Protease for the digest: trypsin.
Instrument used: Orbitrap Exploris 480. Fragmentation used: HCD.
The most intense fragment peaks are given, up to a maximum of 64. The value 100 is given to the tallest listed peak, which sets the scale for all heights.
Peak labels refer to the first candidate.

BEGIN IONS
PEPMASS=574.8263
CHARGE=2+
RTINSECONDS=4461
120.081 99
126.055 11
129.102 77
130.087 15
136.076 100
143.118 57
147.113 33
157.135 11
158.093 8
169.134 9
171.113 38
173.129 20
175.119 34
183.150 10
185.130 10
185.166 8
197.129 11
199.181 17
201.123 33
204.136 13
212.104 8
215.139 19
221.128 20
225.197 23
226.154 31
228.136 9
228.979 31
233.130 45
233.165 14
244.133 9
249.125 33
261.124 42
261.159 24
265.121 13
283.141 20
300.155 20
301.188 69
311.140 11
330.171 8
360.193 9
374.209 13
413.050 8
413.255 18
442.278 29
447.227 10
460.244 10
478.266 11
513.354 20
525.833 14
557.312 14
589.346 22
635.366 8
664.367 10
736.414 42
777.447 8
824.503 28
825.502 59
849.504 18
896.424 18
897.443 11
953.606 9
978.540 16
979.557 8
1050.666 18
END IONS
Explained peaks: 175.119 y1, 442.278 y4, 589.346 y5, 736.414 y6, 849.504 y7, 978.540 y8, 171.113 b2, 300.155 b3, 158.093 y1-NH3, 360.193 y6-NH3++, 143.118 a2, 120.081 imm(F)
ID: GIELFFPLGR
Match confidence: 99%
Other candidates: none close
Molecular formula: C56H85N13O13; Theoretical neutral mass: 1147.6390 Da; Mass error: -0.8 ppm; Explained intensity: 26%; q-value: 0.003